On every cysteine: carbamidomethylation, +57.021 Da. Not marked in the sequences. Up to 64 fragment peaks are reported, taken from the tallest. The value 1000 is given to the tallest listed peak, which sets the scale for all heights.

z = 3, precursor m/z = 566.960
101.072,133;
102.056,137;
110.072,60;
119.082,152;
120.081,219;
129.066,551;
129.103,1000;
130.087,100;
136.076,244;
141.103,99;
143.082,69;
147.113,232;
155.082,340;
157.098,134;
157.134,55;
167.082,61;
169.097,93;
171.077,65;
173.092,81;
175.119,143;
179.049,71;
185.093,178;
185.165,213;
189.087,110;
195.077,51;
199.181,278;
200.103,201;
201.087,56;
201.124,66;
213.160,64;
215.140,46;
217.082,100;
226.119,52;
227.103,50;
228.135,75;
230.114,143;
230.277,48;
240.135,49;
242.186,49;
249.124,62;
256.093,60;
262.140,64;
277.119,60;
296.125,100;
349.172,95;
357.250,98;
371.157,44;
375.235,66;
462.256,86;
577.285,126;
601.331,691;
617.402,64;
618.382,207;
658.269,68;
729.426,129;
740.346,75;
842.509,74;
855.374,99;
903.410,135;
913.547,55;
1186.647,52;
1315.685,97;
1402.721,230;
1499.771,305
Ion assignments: {"a2": 101.072, "imm. E": 102.056, "b2": 129.066, "y1": 175.119, "b3": 200.103, "GAP internal": 226.119, "PSEG internal": 371.157, "y3": 375.235, "y5": 601.331, "y6": 729.426, "y7": 842.509, "y8": 913.547, "y11": 1186.647, "y12": 1315.685, "y13": 1402.721, "y14": 1499.771}
Peptide call: AGAPSEGSEALKPELSR
ID confidence: almost certain, 99%
Molecular formula: C71H119N21O27
Calculated monoisotopic mass: 1697.8584 Da
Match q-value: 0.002
Taxon: Mus musculus
Termini: one end was not made by the enzyme

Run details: The sample comes from Mus musculus. Proteins were cut into peptides with trypsin. The data come from Q Exactive HF. Note that fragments of known charge are reported as if singly charged.